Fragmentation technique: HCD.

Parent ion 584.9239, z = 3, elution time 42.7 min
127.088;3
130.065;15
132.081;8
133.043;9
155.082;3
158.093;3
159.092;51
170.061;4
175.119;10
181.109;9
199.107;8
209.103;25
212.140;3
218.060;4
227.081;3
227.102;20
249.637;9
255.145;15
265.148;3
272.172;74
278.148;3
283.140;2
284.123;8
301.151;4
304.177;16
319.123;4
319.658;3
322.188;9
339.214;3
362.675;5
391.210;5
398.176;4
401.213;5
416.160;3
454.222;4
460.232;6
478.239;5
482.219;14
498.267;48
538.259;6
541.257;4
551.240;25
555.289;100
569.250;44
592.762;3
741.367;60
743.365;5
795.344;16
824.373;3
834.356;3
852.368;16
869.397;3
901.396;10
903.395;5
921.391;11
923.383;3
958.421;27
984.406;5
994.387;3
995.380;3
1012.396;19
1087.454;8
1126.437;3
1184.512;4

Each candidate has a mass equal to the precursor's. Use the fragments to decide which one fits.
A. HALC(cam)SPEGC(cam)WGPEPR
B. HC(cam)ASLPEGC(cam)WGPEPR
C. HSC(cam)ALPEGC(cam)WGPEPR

(A)

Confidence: 0.99
Peaks accounted for:
127.088 int GP-CO
133.043 imm(C(cam))
155.082 int GP
158.093 y1-NH3
159.092 imm(W)
175.119 y1
181.109 a2
199.107 int PE-CO
209.103 b2
218.060 int GC(cam)
227.102 int PE
249.637 y4++
255.145 y2-NH3
272.172 y2
278.148 y5++
284.123 int PEG
304.177 b3-H2O
322.188 b3
362.675 y6-NH3++
398.176 b7++
401.213 y3
454.222 a4
482.219 b4
498.267 y4
538.259 y5-NH3
541.257 a5
551.240 b5-H2O
555.289 y5
569.250 b5
592.762 y10++
741.367 y6
795.344 b7
824.373 a8
834.356 b8-H2O
852.368 b8
901.396 y7
958.421 y8
984.406 a9
994.387 b9-H2O
1012.396 b9
1087.454 y9
1184.512 y10